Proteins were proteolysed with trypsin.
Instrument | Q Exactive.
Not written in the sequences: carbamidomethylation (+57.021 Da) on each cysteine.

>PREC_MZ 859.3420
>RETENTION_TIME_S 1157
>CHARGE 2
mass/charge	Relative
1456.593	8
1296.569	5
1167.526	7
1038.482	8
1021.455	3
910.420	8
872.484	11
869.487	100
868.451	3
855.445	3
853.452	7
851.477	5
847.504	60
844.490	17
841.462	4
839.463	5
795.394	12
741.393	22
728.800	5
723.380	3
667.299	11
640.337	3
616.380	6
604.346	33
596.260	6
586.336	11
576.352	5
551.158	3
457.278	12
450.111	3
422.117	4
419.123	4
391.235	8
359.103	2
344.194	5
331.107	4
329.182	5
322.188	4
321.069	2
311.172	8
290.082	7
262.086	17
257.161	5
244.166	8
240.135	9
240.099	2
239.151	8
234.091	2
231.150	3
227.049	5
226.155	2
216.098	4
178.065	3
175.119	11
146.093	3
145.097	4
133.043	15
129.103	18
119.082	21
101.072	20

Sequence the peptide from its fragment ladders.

Charge 2+ and m/z 859.3420 put the neutral mass of the precursor at 1716.669 Da.

Take water plus a proton (19.018) as the start and read the y series from the C-terminus:
y1 175.119: +156.101 = R
y2 322.188: +147.069 = F
y4 596.260: +274.072 = possibly C(+57.02) + N (order not shown)
y5 667.299: +71.039 = A
y6 795.394: +128.095 = K
y7 910.420: +115.026 = D
y8 1038.482: +128.062 = Q
y9 1167.526: +129.044 = E
y10 1296.569: +129.043 = E
y11 1456.593: +160.024 = C(+57.02)
MH+ - last y ion: 261.08 = possibly C(+57.02) + T, or M(+15.99) + N (order not shown)

We read the b series from the N-terminus, starting from a proton (1.007):
b2 262.086: +261.079 = possibly C(+57.02) + T, or M(+15.99) + N (order not shown)
b3 422.117: +160.031 = C(+57.02)
b4 551.158: +129.041 = E

What the steps support is [gap 261.079]CEEQDKA[gap 274.072]FR; they leave the rest open.

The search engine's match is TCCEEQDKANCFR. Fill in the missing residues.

The gap of 261.079 is TC[Carbamidomethyl], calculated 261.078.
The gap of 274.072 is NC[Carbamidomethyl], calculated 274.074.
Total: 1716.665 Da calculated, 1716.669 Da from the precursor.

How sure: secure
Fragment annotation: immonium Q = 101.072, immonium C(cam) = 133.043, y1 = 175.119, a2 = 234.091, b2 = 262.086, y2 = 322.188, b3 = 422.117, b4 = 551.158, y4 = 596.260, y5 = 667.299, y11 2+ = 728.800, y6 = 795.394, y7 = 910.420, y8-NH3 = 1021.455, y8 = 1038.482, y9 = 1167.526, y10 = 1296.569, y11 = 1456.593